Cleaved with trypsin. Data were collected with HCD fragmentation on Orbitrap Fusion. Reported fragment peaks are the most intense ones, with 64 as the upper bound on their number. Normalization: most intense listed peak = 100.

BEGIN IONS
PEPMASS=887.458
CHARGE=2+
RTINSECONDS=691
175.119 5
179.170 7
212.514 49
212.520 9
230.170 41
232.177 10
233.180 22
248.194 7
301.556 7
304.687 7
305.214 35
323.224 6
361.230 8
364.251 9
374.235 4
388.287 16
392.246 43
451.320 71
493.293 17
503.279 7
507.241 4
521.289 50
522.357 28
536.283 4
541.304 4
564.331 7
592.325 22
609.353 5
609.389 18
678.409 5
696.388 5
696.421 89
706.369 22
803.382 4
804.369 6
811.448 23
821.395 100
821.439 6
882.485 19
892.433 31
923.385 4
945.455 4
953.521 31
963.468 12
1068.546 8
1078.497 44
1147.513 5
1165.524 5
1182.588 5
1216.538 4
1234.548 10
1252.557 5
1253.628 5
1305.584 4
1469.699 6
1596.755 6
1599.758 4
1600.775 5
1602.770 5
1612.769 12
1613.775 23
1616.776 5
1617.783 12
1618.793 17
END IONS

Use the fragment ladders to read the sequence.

Precursor record: m/z 887.458 | charge 2+ | neutral mass 1772.901 Da.

Start at 19.018 (water plus a proton) and follow the y series from the C-terminus:
y1 451.320: +432.302 = K(+304.21)
y2 522.357: +71.037 = A
y3 609.389: +87.032 = S
y4 696.421: +87.032 = S
y5 811.448: +115.027 = D
y6 882.485: +71.037 = A
y7 953.521: +71.036 = A
y8 1068.546: +115.025 = D
y9 1182.588: +114.042 = N
y10 1253.628: +71.040 = A
Going from the last y ion to the whole peptide (MH+): 520.28 = possibly D + T, or E + S, after taking off the terminal +304.21 (order not shown)

b series from the N-terminal end, starting value H+ (1.007):
b1 392.246: +391.239 = S with the terminal +304.21
b2 521.289: +129.043 = E
b3 592.325: +71.036 = A
b4 706.369: +114.044 = N
b5 821.395: +115.026 = D
b6 892.433: +71.038 = A
b7 963.468: +71.035 = A
b8 1078.497: +115.029 = D
b9 1165.524: +87.027 = S
b10 1252.557: +87.033 = S
Going from the last b ion to the whole peptide (MH+ minus water): 503.34 = possibly A + K(+304.21) (order not shown)

For the matched peptide, [+304.2071]-SEANDAADSSAK[+304.2071], the calculated mass is 1772.904 Da.

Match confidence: very high
Ion assignments:
305.214 → tag ion
364.251 → a1
392.246 → b1
451.320 → y1
493.293 → a2
503.279 → b2-18
521.289 → b2
522.357 → y2
564.331 → a3
592.325 → b3
609.389 → y3
678.409 → y4-18
696.421 → y4
706.369 → b4
803.382 → b5-18
804.369 → b5-17
811.448 → y5
821.395 → b5
882.485 → y6
892.433 → b6
945.455 → b7-18
953.521 → y7
963.468 → b7
1068.546 → y8
1078.497 → b8
1147.513 → b9-18
1165.524 → b9
1182.588 → y9
1234.548 → b10-18
1252.557 → b10
1253.628 → y10
1305.584 → b11-18